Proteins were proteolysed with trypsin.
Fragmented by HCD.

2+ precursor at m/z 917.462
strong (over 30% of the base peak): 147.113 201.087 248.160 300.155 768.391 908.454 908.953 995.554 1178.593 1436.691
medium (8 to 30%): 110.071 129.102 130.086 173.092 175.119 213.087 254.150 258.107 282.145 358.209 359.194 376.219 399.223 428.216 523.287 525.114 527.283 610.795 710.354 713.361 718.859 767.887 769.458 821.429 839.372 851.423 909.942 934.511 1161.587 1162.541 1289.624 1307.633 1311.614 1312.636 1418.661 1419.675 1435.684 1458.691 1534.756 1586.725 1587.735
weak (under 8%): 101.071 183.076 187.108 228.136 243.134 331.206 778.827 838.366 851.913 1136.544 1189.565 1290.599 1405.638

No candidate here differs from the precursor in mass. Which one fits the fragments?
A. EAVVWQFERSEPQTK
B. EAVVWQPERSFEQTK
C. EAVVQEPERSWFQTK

Option C: EAVVQEPERSWFQTK.

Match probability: 0.99
Peak assignments: 101.071 = imm Q, 129.102 = y1-H2O, 130.086 = y1-NH3, 147.113 = y1, 173.092 = a2, 183.076 = b2-H2O, 201.087 = b2, 228.136 = internal VQ, 248.160 = y2, 258.107 = internal QE, 282.145 = b3-H2O, 300.155 = b3, 358.209 = y3-H2O, 359.194 = y3-NH3, 376.219 = y3, 399.223 = b4, 523.287 = y4, 527.283 = b5, 767.887 = y12 2+, 768.391 = y12 2+ M+1, 908.454 = parent-H2O 2+, 908.953 = parent-NH3 2+, 1178.593 = y9, 1289.624 = y10-H2O, 1290.599 = y10-NH3, 1307.633 = y10, 1418.661 = y11-NH3, 1419.675 = y11-NH3 M+1, 1435.684 = y11, 1436.691 = y11 M+1, 1458.691 = b12, 1534.756 = y12